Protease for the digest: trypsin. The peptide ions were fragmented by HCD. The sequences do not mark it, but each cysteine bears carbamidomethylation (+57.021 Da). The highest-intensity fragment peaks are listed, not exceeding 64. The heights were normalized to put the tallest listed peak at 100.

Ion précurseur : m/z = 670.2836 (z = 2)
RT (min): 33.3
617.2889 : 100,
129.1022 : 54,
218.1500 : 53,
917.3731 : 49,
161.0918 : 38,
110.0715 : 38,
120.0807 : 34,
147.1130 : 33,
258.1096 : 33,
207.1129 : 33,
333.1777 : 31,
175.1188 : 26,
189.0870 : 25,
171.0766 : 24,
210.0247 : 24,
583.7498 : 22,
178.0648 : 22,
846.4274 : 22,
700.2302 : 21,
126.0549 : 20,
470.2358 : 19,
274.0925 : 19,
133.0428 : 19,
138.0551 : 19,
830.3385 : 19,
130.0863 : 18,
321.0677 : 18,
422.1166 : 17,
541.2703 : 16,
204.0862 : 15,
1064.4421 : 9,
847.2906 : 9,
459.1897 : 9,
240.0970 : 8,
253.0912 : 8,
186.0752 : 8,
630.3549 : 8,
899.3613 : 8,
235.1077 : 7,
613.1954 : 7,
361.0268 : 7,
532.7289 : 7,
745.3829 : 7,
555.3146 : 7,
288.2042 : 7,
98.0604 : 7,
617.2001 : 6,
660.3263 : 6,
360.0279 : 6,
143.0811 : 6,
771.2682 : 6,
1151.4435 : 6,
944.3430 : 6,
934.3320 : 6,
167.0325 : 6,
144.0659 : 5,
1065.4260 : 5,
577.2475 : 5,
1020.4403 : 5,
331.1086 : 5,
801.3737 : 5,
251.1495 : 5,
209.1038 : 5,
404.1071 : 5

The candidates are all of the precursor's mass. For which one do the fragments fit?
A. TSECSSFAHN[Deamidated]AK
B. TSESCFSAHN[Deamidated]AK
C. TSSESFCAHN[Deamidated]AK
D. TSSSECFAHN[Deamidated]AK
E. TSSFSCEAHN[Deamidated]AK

TSSFSCEAHN[Deamidated]AK, labeled E. Match counts for b and y ions: 6 for A, 6 for B, 8 for C, 8 for D and 11 for E.

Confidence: very high
Marked peaks:
| m/z | ion |
|---|---|
| 147.1130 | y(1) |
| 218.1500 | y(2) |
| 333.1777 | y(3) |
| 470.2358 | y(4) |
| 541.2703 | y(5) |
| 830.3385 | y(7) |
| 917.3731 | y(8) |
| 459.1897 | y(8)(2+) |
| 1064.4421 | y(9) |
| 532.7289 | y(9)(2+) |
| 189.0870 | b(2) |
| 129.1022 | y(1)-H2O |
| 130.0863 | y(1)-NH3 |
| 899.3613 | y(8)-H2O |
| 171.0766 | b(2)-H2O |
| 258.1096 | b(3)-H2O |
| 161.0918 | a(2) |
| 207.1129 | internal-SF-CO |
| 209.1038 | internal-AH |
| 235.1077 | internal-SF |
| 253.0912 | internal-HN[Deamidated] |
| 110.0715 | immonium H |
| 120.0807 | immonium F |
| 133.0428 | immonium C(cam) |